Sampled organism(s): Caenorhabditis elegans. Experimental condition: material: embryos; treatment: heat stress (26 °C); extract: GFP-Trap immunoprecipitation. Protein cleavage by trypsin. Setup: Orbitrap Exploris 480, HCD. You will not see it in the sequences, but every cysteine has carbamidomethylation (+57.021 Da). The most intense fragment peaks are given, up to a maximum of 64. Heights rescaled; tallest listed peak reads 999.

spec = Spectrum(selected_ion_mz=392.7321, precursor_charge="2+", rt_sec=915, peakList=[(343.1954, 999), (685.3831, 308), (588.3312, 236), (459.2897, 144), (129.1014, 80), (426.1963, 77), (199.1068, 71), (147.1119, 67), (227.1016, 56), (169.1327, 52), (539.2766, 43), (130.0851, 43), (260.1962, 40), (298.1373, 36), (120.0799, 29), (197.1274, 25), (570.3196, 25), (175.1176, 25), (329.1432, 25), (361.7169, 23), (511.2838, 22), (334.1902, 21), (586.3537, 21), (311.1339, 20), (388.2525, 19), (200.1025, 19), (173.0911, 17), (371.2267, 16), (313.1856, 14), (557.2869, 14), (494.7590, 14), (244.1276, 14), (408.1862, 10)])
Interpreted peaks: 147.1119 is y(1), 260.1962 is y(2), 388.2525 is y(3), 459.2897 is y(4), 588.3312 is y(5), 685.3831 is y(6), 343.1954 is y(6)++, 197.1274 is b(2), 129.1014 is y(1)-H2O, 130.0851 is y(1)-NH3, 371.2267 is y(3)-NH3, 570.3196 is y(5)-H2O, 334.1902 is y(6)-H2O++, 169.1327 is a(2), 199.1068 is internal PE-CO, 200.1025 is internal AQ, 227.1016 is internal PE, 298.1373 is internal PEA, 311.1339 is internal EAQ-H2O, 313.1856 is internal AQL, 329.1432 is internal EAQ, 426.1963 is internal PEAQ, 539.2766 is internal PEAQL
Rank 1: VPEAQLK - 0.99
Molecular formula: C35H61N9O11
Calculated monoisotopic mass: 783.4491 Da
Precursor error: +0.8 ppm
Intensity explained: 93%
Cleavages seen: 6 of 6
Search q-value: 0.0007
Protein's organism: Caenorhabditis elegans